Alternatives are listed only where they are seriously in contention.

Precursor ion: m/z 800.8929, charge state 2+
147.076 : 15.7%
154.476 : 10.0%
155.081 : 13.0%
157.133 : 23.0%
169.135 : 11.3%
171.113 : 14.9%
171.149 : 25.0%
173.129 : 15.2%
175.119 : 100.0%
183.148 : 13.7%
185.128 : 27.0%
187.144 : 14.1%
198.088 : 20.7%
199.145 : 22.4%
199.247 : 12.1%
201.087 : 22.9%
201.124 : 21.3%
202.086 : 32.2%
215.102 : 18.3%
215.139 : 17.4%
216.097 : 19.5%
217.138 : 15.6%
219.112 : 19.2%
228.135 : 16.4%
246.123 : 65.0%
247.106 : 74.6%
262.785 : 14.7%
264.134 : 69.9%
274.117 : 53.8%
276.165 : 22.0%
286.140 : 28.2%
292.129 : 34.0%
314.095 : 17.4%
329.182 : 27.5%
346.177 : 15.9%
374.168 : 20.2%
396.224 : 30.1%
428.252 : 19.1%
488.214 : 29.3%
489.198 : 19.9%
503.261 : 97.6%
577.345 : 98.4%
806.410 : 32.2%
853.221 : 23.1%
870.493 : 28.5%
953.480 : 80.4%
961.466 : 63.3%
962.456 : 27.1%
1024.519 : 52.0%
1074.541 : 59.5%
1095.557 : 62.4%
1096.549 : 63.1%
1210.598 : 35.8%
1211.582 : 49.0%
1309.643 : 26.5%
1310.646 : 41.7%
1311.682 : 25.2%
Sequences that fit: {"QYVDAAFNDFAAIR": "firm"}
Elemental formula: C73H105N19O22 | Precursor mass error: +1.9 ppm | Share of listed intensity explained: 41% | From protein: Uncharacterized protein (MMYC01_201818, A0A175WDT8) | Measured neutral mass: 1599.771 Da
Fragment annotation: y1 (175.119); a2 (264.134); b2-18 (274.117); int(VDA) (286.140); b2 (292.129); b3-17 (374.168); b4-18 (488.214); b4-17 (489.198); y5 (577.345); y7 (806.410); y8 (953.480); y9 (1024.519); y10 (1095.557); y11 (1210.598); y12 (1309.643); y12 isotope (1310.646)

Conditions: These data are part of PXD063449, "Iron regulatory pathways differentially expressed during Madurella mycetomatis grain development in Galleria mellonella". Material from Madurella mycetomatis was analysed. Recorded for this sample: strain: MM55; material: mycelia; treatment: iron limitation; time: 7 days; medium: iron-deplete yeast nitrogen base with glucose and glutamine, pH 6.5; extract: SDS lysate, FASP tryptic digest. Digestion protease: trypsin. Instrument = Q Exactive; fragmentation = HCD.